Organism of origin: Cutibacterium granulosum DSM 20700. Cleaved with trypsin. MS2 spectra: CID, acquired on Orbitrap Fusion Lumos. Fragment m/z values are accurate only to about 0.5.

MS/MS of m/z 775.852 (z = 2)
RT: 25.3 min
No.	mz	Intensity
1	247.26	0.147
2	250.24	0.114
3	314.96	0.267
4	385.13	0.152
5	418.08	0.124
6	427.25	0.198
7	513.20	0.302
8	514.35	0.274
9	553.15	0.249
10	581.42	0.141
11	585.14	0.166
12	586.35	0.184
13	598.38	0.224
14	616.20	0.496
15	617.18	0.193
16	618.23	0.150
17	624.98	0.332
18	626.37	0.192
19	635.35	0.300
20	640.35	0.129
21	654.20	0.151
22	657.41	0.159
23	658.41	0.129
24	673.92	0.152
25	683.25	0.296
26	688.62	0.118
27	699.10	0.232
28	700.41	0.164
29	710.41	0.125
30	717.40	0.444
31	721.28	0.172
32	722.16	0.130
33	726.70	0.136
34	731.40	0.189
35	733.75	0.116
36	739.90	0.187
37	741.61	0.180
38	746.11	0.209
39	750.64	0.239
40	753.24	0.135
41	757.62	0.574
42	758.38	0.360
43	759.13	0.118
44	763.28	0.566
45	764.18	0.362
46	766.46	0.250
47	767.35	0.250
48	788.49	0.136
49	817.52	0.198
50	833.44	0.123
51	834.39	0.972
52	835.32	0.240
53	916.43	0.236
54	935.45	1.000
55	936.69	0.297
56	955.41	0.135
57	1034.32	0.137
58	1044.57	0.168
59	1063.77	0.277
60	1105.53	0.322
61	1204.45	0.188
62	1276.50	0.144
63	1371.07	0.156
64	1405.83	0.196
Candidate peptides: {"ADQMGLTAQQC[Carbamidomethyl]AEK": "confident, 99%"}
Modifications: carbamidomethylation on C11
Elemental formula: C61H103N19O24S2
Theoretical neutral mass: 1549.6865 Da
Backbone bonds with an ion: 8 of 13
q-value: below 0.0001
Protein match: Methionine--tRNA ligase (metG, U1EWJ4)
Location: 61-74
Organism: Cutibacterium granulosum
Stretches of unproven order: A1-Q3, G5-L6, A12-K14
Interpreted peaks: {"314.96": "b3+", "418.08": "a4+ or y7++", "598.38": "b6-H2O+", "616.20": "b6+", "617.18": "b6+ isotope", "635.35": "y5+", "717.40": "b7+", "763.28": "y6+", "764.18": "y6+ isotope", "788.49": "b8+", "834.39": "y7+", "835.32": "y7+ isotope", "916.43": "b9+", "935.45": "y8+", "1044.57": "b10+", "1105.53": "y10+", "1204.45": "b11+"}